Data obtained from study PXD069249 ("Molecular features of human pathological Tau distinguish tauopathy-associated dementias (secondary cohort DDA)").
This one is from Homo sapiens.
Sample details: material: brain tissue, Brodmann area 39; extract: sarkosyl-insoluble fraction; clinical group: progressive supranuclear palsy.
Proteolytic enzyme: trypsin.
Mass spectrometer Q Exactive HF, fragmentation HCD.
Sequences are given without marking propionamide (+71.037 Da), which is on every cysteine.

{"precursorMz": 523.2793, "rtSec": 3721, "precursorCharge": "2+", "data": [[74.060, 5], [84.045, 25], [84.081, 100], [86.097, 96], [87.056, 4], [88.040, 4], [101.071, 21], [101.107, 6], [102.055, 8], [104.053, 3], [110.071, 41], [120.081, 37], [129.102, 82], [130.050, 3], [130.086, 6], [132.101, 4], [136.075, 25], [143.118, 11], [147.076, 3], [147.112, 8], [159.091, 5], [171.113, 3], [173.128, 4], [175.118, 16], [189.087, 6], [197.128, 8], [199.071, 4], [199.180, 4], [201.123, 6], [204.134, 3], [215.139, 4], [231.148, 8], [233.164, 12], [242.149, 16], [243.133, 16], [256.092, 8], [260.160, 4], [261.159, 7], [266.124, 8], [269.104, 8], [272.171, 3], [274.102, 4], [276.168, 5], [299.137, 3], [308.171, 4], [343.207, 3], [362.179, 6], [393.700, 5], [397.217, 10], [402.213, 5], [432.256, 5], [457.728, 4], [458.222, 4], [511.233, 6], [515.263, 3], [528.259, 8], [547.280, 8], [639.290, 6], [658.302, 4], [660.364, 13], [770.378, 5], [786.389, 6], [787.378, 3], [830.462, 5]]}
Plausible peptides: {"KFLEMHQL": 0.99}
PTMs: none
Backbone bonds with an ion: 5 of 7
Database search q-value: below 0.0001
Protein: Phosphoserine aminotransferase (PSAT1, Q9Y617)
Precursor neutral mass: 1044.544 Da
Fragment matches:
84.081 → imm(K-NH3)
86.097 → imm(L/I)
110.071 → imm(H)
120.081 → imm(F)
84.045 → imm(E-H2O)
101.071 → imm(Q)
243.133 → y2-NH3
242.149 → y2-H2O
397.217 → y3
528.259 → y4
102.055 → imm(E)
511.233 → y4-NH3
786.389 → b6
101.107 → a1
639.290 → y5-H2O
770.378 → y6
393.700 → b6²⁺
276.168 → b2
260.160 → y2
457.728 → b7²⁺
132.101 → y1
104.053 → imm(M)